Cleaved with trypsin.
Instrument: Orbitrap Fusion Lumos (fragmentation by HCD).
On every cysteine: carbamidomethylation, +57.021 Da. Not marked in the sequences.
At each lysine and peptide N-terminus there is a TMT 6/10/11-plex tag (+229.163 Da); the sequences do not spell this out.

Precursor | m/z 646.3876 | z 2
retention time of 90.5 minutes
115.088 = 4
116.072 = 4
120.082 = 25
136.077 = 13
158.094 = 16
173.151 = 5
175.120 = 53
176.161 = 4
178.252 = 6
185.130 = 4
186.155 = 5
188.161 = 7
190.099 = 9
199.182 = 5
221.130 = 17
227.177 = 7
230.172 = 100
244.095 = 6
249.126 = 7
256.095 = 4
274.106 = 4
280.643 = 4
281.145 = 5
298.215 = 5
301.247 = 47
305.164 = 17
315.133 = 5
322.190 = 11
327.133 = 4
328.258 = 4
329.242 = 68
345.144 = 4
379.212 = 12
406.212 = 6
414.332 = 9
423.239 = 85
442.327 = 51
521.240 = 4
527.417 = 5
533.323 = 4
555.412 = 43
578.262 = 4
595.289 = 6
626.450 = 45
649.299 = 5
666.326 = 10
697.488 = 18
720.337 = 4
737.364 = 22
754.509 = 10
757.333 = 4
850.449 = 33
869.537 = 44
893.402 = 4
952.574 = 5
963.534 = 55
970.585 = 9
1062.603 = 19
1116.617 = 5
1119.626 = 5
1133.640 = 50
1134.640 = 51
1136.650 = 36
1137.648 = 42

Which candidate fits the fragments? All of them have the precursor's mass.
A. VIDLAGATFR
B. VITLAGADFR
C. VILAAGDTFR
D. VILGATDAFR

VILAAGDTFR, labeled C. Series b and y, matched ions: 9 for A, 7 for B, 16 for C and 9 for D.

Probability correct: 99%
Assignments: 120.082 is imm(F) | 158.094 is y1-NH3 | 175.120 is y1 | 185.130 is internal-LA | 199.182 is internal-IL-CO | 221.130 is internal-TF-CO | 227.177 is internal-IL | 230.172 is whole tag | 244.095 is internal-AGD | 249.126 is internal-TF | 256.095 is internal-GDT-H2O | 274.106 is internal-GDT | 298.215 is internal-ILA | 301.247 is a1 | 305.164 is y2-NH3 | 315.133 is internal-AAGD | 322.190 is y2 | 329.242 is b1 | 345.144 is internal-AGDT | 406.212 is y3-NH3 | 414.332 is a2 | 423.239 is y3 | 442.327 is b2 | 521.240 is y4-NH3 | 527.417 is a3 | 555.412 is b3 | 578.262 is y5-NH3 | 595.289 is y5 | 626.450 is b4 | 649.299 is y6-NH3 | 666.326 is y6 | 697.488 is b5 | 720.337 is y7-NH3 | 737.364 is y7 | 754.509 is b6 | 850.449 is y8 | 869.537 is b7 | 952.574 is b8-H2O | 963.534 is y9 | 970.585 is b8